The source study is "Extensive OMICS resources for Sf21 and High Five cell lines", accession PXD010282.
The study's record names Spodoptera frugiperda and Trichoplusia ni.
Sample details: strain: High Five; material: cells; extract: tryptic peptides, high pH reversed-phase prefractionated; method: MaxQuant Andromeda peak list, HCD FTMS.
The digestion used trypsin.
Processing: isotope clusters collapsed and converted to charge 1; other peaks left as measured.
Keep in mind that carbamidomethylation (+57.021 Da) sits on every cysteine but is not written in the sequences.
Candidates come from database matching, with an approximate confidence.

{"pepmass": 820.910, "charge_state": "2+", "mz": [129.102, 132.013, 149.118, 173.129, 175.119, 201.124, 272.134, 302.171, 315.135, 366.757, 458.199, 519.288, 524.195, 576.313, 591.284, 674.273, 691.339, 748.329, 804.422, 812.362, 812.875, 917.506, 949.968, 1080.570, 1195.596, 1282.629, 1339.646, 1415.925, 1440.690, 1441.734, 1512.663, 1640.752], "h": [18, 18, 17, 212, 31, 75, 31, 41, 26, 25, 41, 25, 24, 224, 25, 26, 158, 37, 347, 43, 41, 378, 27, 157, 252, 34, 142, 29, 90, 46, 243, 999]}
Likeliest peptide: SITGSN(deam)YILDGGSSLR - confident
Modified residues: deamidation on N6
Molecular formula: C69H113N19O27
Calculated monoisotopic mass: 1639.8053 Da
Intensity explained: 56%
Source protein: Uncharacterized protein LOC113499470 (LOC113499470, A0A7E5W5L5)
Location: 238-253
Organism: Trichoplusia ni
Neutral mass: 1639.805 Da
What each peak is:
175.119: y_1
519.288: y_5
576.313: y_6
691.339: y_7
804.422: y_8
917.506: y_9
1080.570: y_10
1195.596: y_11
1282.629: y_12
1339.646: y_13
1440.690: y_14
201.124: b_2
302.171: b_3
173.129: a_2